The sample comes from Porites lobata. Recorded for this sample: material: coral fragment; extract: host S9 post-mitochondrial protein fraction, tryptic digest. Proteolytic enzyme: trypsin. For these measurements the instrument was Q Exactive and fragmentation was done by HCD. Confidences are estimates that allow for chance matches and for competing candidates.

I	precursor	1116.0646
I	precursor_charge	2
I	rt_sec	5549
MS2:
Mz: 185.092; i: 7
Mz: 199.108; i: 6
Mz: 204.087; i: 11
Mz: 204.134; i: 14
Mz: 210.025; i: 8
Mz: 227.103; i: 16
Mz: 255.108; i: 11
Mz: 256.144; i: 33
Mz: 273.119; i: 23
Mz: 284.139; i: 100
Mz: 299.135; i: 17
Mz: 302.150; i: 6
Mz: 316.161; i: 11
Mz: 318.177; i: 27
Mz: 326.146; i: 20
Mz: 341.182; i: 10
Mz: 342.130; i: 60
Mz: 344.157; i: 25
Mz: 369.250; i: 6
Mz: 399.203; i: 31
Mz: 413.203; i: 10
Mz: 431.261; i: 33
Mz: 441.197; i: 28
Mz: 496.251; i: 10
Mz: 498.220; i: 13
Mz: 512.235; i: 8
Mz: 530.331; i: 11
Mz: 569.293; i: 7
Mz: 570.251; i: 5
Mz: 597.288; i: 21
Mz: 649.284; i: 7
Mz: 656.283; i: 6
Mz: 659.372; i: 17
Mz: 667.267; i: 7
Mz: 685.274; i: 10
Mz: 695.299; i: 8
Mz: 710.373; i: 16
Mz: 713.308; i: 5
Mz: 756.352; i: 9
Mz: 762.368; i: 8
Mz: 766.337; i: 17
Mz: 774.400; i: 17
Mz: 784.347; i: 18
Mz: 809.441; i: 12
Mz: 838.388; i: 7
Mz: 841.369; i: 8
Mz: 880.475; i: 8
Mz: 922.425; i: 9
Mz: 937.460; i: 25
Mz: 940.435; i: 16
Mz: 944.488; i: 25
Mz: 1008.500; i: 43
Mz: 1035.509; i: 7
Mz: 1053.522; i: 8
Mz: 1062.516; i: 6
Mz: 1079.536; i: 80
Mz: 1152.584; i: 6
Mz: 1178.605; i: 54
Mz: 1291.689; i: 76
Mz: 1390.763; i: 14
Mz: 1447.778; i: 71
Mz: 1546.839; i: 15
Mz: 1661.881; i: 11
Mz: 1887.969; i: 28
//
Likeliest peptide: ASGGAPEDVGVLVAAYDEVLNGK - 99%
Error: +1.3 ppm | Matched intensity: 74% | Bonds covered: 17 of 22 | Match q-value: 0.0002 | Species: Porites lobata | Precursor neutral mass: 2230.115 Da | Order taken from the database: A1-G4, P6-E7, G22-K23
Matched peaks: 1079.536 -> y10; 1291.689 -> y12; 1447.778 -> y14; 342.130 -> internal PED; 1178.605 -> y11; 1008.500 -> y9; 431.261 -> y4; 1887.969 -> y18; 441.197 -> internal PEDV; 318.177 -> y3; 944.488 -> y18(2+); 344.157 -> b5; 937.460 -> y8; 273.119 -> b4; 597.288 -> internal PEDVGV; 326.146 -> b5-H2O; 784.347 -> b9; 774.400 -> y7; 766.337 -> b9-H2O; 659.372 -> y6; 940.435 -> b11; 227.103 -> internal PE; 1546.839 -> y15; 204.134 -> y2; 1390.763 -> y13; 498.220 -> internal PEDVG; 316.161 -> a5; 255.108 -> b4-H2O; 530.331 -> y5; 1661.881 -> y16; 685.274 -> b8; 922.425 -> b11-H2O; 756.352 -> a9; 1053.522 -> b12; 841.369 -> b10; 1035.509 -> b12-H2O; 667.267 -> b8-H2O; 199.108 -> internal PE-CO; 369.250 -> internal VGVL; 1062.516 -> y10-NH3; 1152.584 -> b13; 570.251 -> b7